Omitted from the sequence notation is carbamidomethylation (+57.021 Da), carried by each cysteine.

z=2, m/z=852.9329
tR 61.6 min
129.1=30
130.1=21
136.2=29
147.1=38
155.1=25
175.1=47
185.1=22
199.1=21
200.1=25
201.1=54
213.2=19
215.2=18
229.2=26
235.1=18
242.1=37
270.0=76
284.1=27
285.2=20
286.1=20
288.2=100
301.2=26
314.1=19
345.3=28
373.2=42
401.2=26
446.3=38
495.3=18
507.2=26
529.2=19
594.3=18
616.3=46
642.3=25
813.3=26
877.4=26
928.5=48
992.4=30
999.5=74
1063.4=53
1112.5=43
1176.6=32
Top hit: ATDIQLADNM[+15.9949]GITGLR
Conf.: fairly confident
Calculated mass: 1703.8512 Da
Error: +0.0 ppm
Matched intensity: 46%
Order taken from the database: A1-I4, N9-M10, G11-I12
Fragment annotation: y1 (175.1), y2 (288.2), y3 (345.3), y4 (446.3), y6 (616.3), y8 (877.4), y9 (992.4), y10 (1063.4), y11 (1176.6), b4 (401.2), b5 (529.2), b6 (642.3), b2-H2O (155.1), b3-H2O (270.0), a4 (373.2)

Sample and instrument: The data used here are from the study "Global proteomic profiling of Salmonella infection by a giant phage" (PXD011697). The origin of the sample is Salmonella phage SPN3US. Sample details: material: cells; medium: M9CA medium with glucose. The digest was prepared with trypsin. Acquisition instrument: Orbitrap Fusion Lumos. The fragment scans are low resolution (about ±0.5 m/z).